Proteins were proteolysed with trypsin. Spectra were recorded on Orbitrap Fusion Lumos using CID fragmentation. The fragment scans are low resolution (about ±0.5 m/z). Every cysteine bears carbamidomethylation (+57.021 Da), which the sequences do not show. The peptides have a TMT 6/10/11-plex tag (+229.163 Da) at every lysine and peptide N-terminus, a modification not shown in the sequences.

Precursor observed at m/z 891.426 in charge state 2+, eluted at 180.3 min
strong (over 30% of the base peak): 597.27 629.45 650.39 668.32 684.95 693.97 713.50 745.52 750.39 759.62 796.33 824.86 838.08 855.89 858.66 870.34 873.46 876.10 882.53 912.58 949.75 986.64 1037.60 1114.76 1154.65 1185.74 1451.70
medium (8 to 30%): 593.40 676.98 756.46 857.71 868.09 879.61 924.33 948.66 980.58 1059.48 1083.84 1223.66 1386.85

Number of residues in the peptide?
Length: 15 residues.

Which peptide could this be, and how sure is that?
TPMSVLQQAGGSMMD
Estimated confidence: almost certain, 99%

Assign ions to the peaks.
597.27 y6; 668.32 y7; 745.52 b5; 796.33 y8; 858.66 b6; 882.53 p-H2O++; 924.33 y9; 986.64 b7; 1037.60 y10; 1114.76 b8; 1185.74 b9; 1223.66 y12; 1386.85 b12; 1451.70 y14

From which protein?
Serine/arginine repetitive matrix protein 2 (SRRM2, Q9UQ35), residues 2144 to 2158.

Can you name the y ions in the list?
y6, y7, y8, y9, y10, y12 and y14.

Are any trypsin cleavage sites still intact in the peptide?
The peptide contains none.